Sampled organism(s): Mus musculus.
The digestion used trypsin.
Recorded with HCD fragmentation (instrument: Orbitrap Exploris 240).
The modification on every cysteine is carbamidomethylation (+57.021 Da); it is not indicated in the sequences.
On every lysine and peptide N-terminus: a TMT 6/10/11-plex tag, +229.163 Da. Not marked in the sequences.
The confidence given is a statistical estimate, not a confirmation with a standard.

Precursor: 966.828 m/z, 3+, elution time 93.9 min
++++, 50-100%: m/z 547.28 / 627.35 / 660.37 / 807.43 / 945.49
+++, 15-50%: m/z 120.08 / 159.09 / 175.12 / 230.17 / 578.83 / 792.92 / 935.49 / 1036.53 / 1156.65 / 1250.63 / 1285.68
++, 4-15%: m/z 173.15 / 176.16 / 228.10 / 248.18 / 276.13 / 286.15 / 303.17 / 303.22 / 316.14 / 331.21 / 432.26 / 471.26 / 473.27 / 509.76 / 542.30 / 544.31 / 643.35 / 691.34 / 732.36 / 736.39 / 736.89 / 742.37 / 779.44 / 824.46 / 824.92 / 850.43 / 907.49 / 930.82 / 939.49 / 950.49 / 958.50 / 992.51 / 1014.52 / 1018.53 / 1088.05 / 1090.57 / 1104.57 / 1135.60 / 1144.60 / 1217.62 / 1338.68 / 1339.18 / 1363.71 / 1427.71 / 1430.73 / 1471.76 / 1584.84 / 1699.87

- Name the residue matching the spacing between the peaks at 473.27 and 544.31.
  Here the gap is 71.04, a match for alanine (A) with its residue mass of 71.04.

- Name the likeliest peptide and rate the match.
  {"TTDIFQTVDLWEGKDM[Oxidation]AAVQR": "very high, 99%"}

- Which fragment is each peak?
  120.08  imm F
159.09  imm W
175.12  y1
230.17  tag ion
276.13  int(FQ)
286.15  y2-NH3
303.17  y2
303.22  a1
316.14  int(TVD)
331.21  b1
432.26  b2
473.27  y4
544.31  y5
547.28  b3
627.35  y6-CH4SO
660.37  b4
691.34  y6
742.37  y7-CH4SO
779.44  a5
792.92  y12-CH4SO 2+
807.43  b5
824.92  y12 2+
907.49  a6
935.49  b6
945.49  parent-CH4SO 3+
1018.53  b7-H2O
1036.53  b7
1104.57  b15 2+
1135.60  b8
1156.65  y9-CH4SO
1250.63  b9
1285.68  y10-CH4SO
1363.71  b10
1471.76  y11-CH4SO
1584.84  y12-CH4SO
1699.87  y13-CH4SO

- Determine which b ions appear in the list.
  b1, b2, b3, b4, b5, b6, b7, b8, b9, b10 and b15.

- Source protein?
  Transgelin-3 (Tagln3, Q9R1Q8), residues 107 to 127.

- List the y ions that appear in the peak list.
  y1, y2, y4, y5, y6 and y12.

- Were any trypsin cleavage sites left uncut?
  missed=1; after K14.